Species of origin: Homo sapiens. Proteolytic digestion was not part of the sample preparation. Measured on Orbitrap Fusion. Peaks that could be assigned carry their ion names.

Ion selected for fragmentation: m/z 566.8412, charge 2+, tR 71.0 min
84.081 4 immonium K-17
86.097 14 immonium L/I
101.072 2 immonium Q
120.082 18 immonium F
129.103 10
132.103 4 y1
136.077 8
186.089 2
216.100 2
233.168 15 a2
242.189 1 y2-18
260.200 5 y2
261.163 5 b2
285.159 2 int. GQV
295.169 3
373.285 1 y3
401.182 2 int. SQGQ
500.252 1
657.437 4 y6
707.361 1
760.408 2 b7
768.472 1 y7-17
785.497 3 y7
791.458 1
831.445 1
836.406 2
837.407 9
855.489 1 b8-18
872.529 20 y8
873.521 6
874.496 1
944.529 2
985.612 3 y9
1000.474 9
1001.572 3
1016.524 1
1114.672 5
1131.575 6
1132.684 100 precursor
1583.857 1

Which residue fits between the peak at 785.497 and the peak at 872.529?
Taking the difference yields 87.032, in agreement with serine (S), residue mass 87.032.

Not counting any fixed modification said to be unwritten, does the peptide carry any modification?
No, there is none to report.

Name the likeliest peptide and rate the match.
FLSQGQVLKL, high